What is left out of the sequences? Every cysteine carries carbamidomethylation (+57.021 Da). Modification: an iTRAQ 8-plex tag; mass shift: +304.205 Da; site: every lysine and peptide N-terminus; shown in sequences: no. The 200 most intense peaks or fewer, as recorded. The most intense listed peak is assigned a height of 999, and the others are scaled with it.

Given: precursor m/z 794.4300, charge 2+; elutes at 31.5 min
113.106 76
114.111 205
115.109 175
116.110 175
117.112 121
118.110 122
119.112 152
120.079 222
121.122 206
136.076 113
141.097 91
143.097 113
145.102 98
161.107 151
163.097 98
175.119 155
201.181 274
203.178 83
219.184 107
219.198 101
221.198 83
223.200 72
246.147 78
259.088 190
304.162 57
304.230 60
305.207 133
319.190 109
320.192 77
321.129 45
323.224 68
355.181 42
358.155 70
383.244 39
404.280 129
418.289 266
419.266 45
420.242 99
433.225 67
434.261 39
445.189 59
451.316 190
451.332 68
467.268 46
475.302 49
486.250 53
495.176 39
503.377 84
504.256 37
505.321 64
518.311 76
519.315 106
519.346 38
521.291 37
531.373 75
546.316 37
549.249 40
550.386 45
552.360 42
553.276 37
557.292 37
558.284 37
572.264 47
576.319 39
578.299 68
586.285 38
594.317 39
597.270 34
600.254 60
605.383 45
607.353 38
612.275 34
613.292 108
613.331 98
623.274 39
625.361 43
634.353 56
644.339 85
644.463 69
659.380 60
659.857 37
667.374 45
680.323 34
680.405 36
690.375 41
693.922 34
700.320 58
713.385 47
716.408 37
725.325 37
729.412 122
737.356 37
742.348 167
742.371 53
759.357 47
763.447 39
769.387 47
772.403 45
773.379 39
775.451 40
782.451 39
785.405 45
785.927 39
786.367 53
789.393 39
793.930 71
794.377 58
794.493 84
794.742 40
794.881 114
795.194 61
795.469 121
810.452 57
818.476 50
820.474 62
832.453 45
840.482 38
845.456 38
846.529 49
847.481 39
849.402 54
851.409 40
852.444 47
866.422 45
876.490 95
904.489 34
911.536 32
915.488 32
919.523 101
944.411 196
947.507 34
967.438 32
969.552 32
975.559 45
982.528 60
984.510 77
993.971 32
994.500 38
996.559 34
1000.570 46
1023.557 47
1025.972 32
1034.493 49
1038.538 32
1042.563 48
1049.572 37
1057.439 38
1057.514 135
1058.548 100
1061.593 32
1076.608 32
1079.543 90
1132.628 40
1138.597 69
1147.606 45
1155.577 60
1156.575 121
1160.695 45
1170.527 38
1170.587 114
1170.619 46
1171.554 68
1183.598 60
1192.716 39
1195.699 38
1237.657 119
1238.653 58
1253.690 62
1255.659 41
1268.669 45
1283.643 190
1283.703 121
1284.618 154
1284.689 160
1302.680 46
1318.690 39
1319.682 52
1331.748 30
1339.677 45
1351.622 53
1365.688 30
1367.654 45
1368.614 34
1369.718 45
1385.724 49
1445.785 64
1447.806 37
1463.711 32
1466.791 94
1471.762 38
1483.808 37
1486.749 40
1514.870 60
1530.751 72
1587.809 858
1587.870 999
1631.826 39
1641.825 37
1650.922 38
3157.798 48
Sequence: LIISDEYFQR
Certainty: 0.90
Alternative assignments: none
Chemical formula: C66[13C]7H114N17[15N]O21
Precursor mass error: -9.9 ppm
Share of listed intensity explained: 25%
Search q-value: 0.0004
Measured neutral mass: 1586.845 Da
Ion assignments: tag reporter at 113.106; tag reporter at 114.111; tag reporter at 115.109; tag reporter at 116.110; tag reporter at 117.112; tag reporter at 118.110; tag reporter at 119.112; tag reporter at 121.122; immonium Y at 136.076; y1 at 175.119; b1 at 418.289; y3-NH3 at 433.225; a2 at 503.377; b2 at 531.373; b3 at 644.463; y5-NH3 at 725.325; y5 at 742.348; parent-NH3++ at 785.927; b5 at 846.529; y7 at 944.411; b6 at 975.559; y8 at 1057.514; y9 at 1170.587; parent at 1587.870

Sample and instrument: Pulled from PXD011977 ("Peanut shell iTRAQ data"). The sample comes from Arachis hypogaea. Conditions of this sample: run type: fraction series; material: shell; extract: high-pH reversed-phase peptide fraction; itraq channels: mixed treatment conditions. Protease: trypsin. Mass spectrometer used: TripleTOF 5600.